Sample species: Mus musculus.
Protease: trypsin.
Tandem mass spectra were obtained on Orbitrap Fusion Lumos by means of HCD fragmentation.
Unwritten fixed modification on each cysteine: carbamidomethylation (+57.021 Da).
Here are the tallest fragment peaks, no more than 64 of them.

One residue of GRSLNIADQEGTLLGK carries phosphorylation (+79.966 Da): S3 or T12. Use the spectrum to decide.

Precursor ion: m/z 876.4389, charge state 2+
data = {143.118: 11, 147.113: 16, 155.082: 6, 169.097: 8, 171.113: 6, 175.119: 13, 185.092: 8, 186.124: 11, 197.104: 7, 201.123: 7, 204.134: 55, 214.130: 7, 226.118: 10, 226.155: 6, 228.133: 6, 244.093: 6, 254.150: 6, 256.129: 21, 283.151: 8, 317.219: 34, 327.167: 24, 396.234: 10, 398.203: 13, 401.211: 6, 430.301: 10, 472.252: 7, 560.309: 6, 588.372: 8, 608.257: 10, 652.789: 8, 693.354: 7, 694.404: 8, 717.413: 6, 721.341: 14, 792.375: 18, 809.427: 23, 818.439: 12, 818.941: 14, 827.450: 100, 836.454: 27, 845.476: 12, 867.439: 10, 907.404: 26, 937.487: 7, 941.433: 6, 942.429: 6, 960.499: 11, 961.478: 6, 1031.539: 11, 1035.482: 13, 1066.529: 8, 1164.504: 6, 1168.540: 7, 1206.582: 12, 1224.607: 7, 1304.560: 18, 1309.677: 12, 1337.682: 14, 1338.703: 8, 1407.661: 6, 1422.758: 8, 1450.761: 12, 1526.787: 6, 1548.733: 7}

Judged by b6 at 721.341, b7 at 792.375 and b8 at 907.404, the fit is to S3 and not to T12. Answer: S3 (GRS[Phospho]LNIADQEGTLLGK).

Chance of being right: 0.99
Interpreted peaks:
m/z 147.113: y1
m/z 204.134: y2
m/z 317.219: y3
m/z 430.301: y4
m/z 588.372: y6
m/z 717.413: y7
m/z 845.476: y8
m/z 960.499: y9
m/z 1031.539: y10
m/z 214.130: b2
m/z 608.257: b5
m/z 721.341: b6
m/z 792.375: b7
m/z 907.404: b8
m/z 1164.504: b10
m/z 1548.733: b14
m/z 186.124: y2-H2O
m/z 197.104: b2-NH3
m/z 283.151: b3-H3PO4
m/z 396.234: b4-H3PO4
m/z 694.404: b7-H3PO4
m/z 809.427: b8-H3PO4
m/z 937.487: b9-H3PO4
m/z 1066.529: b10-H3PO4
m/z 1224.607: b12-H3PO4
m/z 1304.560: b12-H2O
m/z 652.789: b12-H2O^2
m/z 1337.682: b13-H3PO4
m/z 1450.761: b14-H3PO4
m/z 827.450: p-H3PO4^2
m/z 867.439: p-H2O^2
m/z 143.118: internal LG-CO
m/z 171.113: internal LG
m/z 228.133: internal LN
m/z 244.093: internal DQ